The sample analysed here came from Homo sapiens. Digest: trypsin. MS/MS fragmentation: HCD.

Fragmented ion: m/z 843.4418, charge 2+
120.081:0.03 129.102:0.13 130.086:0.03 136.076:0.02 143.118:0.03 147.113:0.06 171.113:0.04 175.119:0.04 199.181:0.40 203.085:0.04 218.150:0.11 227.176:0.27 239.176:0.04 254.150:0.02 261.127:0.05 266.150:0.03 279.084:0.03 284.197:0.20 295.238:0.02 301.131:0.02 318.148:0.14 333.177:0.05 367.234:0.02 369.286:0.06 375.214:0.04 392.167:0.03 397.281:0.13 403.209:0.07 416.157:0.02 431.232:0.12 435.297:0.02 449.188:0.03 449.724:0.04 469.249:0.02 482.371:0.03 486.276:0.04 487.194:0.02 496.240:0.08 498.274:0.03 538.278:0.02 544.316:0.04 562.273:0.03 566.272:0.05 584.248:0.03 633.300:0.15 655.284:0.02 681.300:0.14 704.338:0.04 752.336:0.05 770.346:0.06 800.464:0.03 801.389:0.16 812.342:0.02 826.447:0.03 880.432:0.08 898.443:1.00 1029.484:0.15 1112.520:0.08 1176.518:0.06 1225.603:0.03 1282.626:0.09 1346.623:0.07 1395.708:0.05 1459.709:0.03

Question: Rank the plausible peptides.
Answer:
1) LILGLM[+15.9949]MPPAHYDAK 98%

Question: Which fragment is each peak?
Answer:
  147.113 y1
  218.150 y2
  333.177 y3
  496.240 y4
  633.300 y5
  704.338 y6
  801.389 y7
  898.443 y8
  449.724 y8(2+)
  1029.484 y9
  1176.518 y10
  1346.623 y12
  1459.709 y13
  227.176 b2
  397.281 b4
  129.102 y1-H2O
  130.086 y1-NH3
  880.432 y8-H2O
  1112.520 y10-CH4SO
  1225.603 y11-CH4SO
  1282.626 y12-CH4SO
  1395.708 y13-CH4SO
  199.181 a2
  369.286 a4
  143.118 int LG-CO
  171.113 int LG
  261.127 int LM[+15.9949]
  266.150 int PPA
  279.084 int M[+15.9949]M
  284.197 int ILG
  301.131 int HY
  318.148 int GLM[+15.9949]
  392.167 int LM[+15.9949]M
  403.209 int PPAH
  416.157 int HYD
  431.232 int LGLM[+15.9949]
  449.188 int GLM[+15.9949]M
  487.194 int AHYD
  566.272 int PPAHY
  584.248 int PAHYD
  655.284 int PAHYDA
  681.300 int PPAHYD
  136.076 imm. Y

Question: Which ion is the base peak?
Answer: Ion y8 is the peak at m/z 898.443: the last 8 residues (PPAHYDAK), charge 1+.

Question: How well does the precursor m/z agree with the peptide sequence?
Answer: Error +0.6 ppm vs. calculated m/z 843.4413.